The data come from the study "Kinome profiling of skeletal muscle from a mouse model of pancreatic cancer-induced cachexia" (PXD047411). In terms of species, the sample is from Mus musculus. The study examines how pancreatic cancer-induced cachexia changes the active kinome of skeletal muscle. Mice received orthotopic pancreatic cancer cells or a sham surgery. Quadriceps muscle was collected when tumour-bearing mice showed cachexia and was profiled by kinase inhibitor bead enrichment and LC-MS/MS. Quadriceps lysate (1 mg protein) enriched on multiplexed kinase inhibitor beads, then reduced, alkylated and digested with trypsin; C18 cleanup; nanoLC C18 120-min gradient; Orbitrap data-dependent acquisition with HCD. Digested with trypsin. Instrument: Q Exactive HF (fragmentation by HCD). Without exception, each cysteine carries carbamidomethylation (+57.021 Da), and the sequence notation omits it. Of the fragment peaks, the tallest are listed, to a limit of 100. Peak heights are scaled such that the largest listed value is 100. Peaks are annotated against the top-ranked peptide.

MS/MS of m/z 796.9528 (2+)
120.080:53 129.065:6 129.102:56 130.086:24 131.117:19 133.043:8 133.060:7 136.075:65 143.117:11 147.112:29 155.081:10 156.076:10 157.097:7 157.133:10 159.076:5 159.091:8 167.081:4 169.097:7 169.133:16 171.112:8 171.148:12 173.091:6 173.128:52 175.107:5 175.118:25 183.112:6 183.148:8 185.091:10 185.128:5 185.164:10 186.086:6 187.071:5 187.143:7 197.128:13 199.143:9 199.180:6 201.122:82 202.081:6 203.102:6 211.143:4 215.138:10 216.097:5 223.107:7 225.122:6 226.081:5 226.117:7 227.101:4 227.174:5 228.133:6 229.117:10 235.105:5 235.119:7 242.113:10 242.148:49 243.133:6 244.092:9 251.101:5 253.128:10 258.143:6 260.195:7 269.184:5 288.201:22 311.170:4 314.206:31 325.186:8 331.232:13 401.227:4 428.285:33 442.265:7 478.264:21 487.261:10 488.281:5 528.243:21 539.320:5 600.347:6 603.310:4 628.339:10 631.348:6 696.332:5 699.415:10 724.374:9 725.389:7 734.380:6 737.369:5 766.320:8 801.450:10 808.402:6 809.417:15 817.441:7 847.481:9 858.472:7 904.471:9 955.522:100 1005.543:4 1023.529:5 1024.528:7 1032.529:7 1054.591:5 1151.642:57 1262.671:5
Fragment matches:
147.11 y_1
260.20 y_2
331.23 y_3
428.29 y_4
801.45 y_7
401.23 y_7²⁺
858.47 y_8
955.52 y_9
478.26 y_9²⁺
1054.59 y_10
1151.64 y_11
201.12 b_2
314.21 b_3
442.27 b_4
539.32 b_5
1262.67 b_12
129.10 y_1-H2O
130.09 y_1-NH3
631.35 y_12-H2O²⁺
183.11 b_2-H2O
173.13 a_2
155.08 int(PG)
157.13 int(AI-CO)
169.10 int(PA)
169.13 int(PV-CO)
185.13 int(AI)
197.13 int(PV)
199.18 int(LL-CO)
226.12 int(QP)
227.10 int(EP)
227.17 int(LL)
242.15 int(LQ)
325.19 int(QPV)
528.24 int(PGPFE)
120.08 imm F
Peptide: SLLQPVPGPFEPAIK (99%)
Calculated monoisotopic mass: 1591.8974 Da
Precursor mass error: -4.0 ppm
Intensity explained: 58%
Bond coverage: 11 of 14
Protein: Xin actin-binding repeat-containing protein 2 (Xirp2, Q4U4S6)
Protein positions: 1746-1760
Organism: Mus musculus
Stretches of unproven order: S1-L2, P9-E11